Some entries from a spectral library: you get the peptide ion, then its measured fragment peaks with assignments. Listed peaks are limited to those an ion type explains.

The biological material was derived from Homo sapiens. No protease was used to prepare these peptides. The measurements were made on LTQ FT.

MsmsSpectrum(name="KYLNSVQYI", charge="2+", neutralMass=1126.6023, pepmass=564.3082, mz=[132.101,136.075,228.135,295.164,405.214,405.249,406.197,588.314,606.324,687.381,688.369,705.393,815.438,816.426,833.450,979.490,996.514], intensity=[224,725,53,549,46,57,51,59,108,44,63,329,101,127,999,95,440], annotation=["y1","imm. Y","int. LN","y2","y3-H2O","b3","y3-NH3","b5-H2O","b5","b6-H2O","b6-NH3","b6","b7-H2O","b7-NH3","b7","b8-NH3","b8"])
How sure: 0.99

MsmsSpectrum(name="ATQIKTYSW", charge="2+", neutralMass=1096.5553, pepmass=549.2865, mz=[136.075,145.097,155.081,159.091,173.092,205.097,230.113,283.140,292.129,301.150,414.235,480.244,643.376,684.334,779.403,788.428,797.418,806.440,875.461,893.471,907.466,908.453,925.477,1026.525], intensity=[94,253,146,197,185,549,100,257,480,128,88,93,90,684,71,138,830,134,162,319,999,344,586,100], annotation=["imm. Y","a2","b2-H2O","imm. W","b2","y1","int. TQ","b3-H2O","y2","b3","b4","int. KTYS","b6","y5","y6-H2O","b7-H2O","y6","b7","b8-H2O","b8","y7-H2O","y7-NH3","y7","y8"])
How sure: 0.99

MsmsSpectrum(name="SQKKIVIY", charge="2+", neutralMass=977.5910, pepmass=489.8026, mz=[136.075,182.081,216.097,295.165,585.372,656.447,684.439,763.502,797.521,978.596], intensity=[76,193,139,91,57,72,256,141,362,999], annotation=["imm. Y","y1","b2","y2","b5","a6","b6","y6","b7","precursor"])
How sure: 0.99